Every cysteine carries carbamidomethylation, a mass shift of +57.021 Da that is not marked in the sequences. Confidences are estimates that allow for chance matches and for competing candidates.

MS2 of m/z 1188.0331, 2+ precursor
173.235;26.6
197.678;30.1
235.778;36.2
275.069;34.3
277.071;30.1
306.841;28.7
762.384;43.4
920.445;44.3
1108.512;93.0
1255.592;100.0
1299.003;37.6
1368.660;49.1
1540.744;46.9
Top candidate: GEADLFDSGDIFSTGTGSQSVER (fairly confident)
PTMs: none
Calculated monoisotopic mass: 2374.0561 Da
Precursor mass error: -1.9 ppm
Matched intensity: 63%
Bond coverage: 6 of 22
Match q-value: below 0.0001
Measured neutral mass: 2374.052 Da
Order not fixed by the main ion series: G1-S8, G9-D10, S13-T14, G15-T16, G17-R23
Identified fragments: [(762.384, "y7"), (920.445, "y9"), (1108.512, "y11"), (1255.592, "y12"), (1368.660, "y13"), (1540.744, "y15")]

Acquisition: The sample under study is from Homo sapiens. Recorded for this sample: material: retinal pigment epithelium, organelle-enriched fraction; clinical group: no AMD (Minnesota Grading System stage 1). Protease: trypsin. The measurements were made on Orbitrap Fusion Lumos.